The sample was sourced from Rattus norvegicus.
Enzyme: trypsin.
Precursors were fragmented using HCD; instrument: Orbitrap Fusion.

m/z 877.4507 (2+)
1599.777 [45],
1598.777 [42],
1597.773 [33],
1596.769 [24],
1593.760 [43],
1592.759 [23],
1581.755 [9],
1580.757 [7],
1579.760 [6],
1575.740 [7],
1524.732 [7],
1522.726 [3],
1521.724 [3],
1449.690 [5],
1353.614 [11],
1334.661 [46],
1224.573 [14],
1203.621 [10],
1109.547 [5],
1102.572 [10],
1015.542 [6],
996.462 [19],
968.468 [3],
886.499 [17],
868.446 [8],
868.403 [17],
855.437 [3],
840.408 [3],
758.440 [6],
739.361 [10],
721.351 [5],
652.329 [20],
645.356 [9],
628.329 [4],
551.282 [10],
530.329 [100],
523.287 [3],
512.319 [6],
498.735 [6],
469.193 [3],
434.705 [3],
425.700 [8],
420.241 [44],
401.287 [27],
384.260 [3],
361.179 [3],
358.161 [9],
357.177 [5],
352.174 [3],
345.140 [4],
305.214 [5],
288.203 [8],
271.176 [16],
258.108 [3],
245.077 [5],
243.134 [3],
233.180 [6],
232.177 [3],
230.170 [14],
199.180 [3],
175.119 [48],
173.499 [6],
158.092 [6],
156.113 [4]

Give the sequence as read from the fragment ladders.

Given a precursor m/z of 877.4507 and a charge of 2+, the neutral mass equals 1752.887 Da.

Starting from water plus a proton (19.018), the y series reads from the C-terminus:
y1 175.119: +156.101 = R
y2 288.203: +113.084 = L/I
y3 401.287: +113.084 = L/I
y4 530.329: +129.042 = E
y5 645.356: +115.027 = D
y6 758.440: +113.084 = L/I
y7 886.499: +128.059 = Q
y8 1015.542: +129.043 = E
y9 1102.572: +87.030 = S
y10 1203.621: +101.049 = T
y11 1334.661: +131.040 = M
From the end of the y ladder to the whole peptide (MH+): 419.23 = D with the terminal +304.21

b ladder as read from the N-terminus, with a proton (1.007) as the base:
b1 420.241: +419.234 = D with the terminal +304.21
b2 551.282: +131.041 = M
b3 652.329: +101.047 = T
b4 739.361: +87.032 = S
b5 868.403: +129.042 = E
b6 996.462: +128.059 = Q
b7 1109.547: +113.085 = L/I
b8 1224.573: +115.026 = D
b9 1353.614: +129.041 = E
From: last b ion; to: whole peptide (MH+ - H2O); difference: 382.27 = residues left unassigned

Matched to (+304.21)-DMTSEQLDEILR, 1752.889 Da calc. The steps do not tell L from I, so the letters chosen there are not shown by the ladders.

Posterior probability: 99%
Annotation: 158.092 is y1-NH3+, 175.119 is y1+, 243.134 is EI internal, 245.077 is DE internal, 258.108 is EQ internal, 271.176 is y2-NH3+, 288.203 is y2+, 305.214 is cleaved tag, 345.140 is SEQ internal, 357.177 is QLD internal, 358.161 is LDE internal, 384.260 is y3-NH3+, 401.287 is y3+, 420.241 is b1+, 512.319 is y4-H2O+, 523.287 is a2+, 530.329 is y4+, 551.282 is b2+, 628.329 is y5-NH3+, 645.356 is y5+, 652.329 is b3+, 721.351 is b4-H2O+, 739.361 is b4+, 758.440 is y6+, 840.408 is a5+, 868.403 is b5+, 868.446 is precursor-H2O++, 886.499 is y7+, 968.468 is a6+, 996.462 is b6+, 1015.542 is y8+, 1102.572 is y9+, 1109.547 is b7+, 1203.621 is y10+, 1224.573 is b8+, 1334.661 is y11+, 1353.614 is b9+